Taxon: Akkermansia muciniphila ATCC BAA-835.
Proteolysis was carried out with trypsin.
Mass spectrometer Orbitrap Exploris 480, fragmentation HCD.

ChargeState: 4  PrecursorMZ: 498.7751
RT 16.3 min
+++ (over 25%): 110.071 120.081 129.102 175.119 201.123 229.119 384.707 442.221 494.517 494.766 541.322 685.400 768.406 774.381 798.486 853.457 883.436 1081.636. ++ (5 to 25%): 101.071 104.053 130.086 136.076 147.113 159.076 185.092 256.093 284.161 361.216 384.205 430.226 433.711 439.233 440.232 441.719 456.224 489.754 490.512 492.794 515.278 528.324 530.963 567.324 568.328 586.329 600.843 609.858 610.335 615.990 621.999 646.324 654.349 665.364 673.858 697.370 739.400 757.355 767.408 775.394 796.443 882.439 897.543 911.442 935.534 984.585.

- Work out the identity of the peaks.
  101.071 → Q immonium
104.053 → M immonium
110.071 → H immonium
129.102 → y1-H2O
130.086 → y1-NH3
147.113 → y1
159.076 → internal GT
185.092 → internal PS
201.123 → internal DI-CO
229.119 → internal DI
284.161 → internal PSV
361.216 → y10^3
430.226 → y4
456.224 → b8^2
492.794 → y9^2
494.517 → precursor-NH3^4
494.766 → precursor-NH3^4 iso1
515.278 → b5
530.963 → y14^3
541.322 → y10^2
568.328 → y5-H2O
586.329 → y5
600.843 → y11-H2O^2
609.858 → y11^2
615.990 → b17^3
621.999 → y17^3
646.324 → b6
654.349 → b12^2
665.364 → y12-NH3^2
685.400 → y6
739.400 → y13^2
757.355 → b7-NH3
774.381 → b7
798.486 → y7
853.457 → y15^2
897.543 → y8
911.442 → b8
984.585 → y9
1081.636 → y10

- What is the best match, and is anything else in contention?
  #1 KGTDIMQHPSVIVRPGEK, probability 0.99

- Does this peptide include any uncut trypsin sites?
  The peptide has 1, after K1.

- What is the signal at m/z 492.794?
  Peak m/z 492.794 -> y9^2: the last 9 residues (SVIVRPGEK), charge 2+.

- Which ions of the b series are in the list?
  b5, b6, b7, b8, b12 and b17.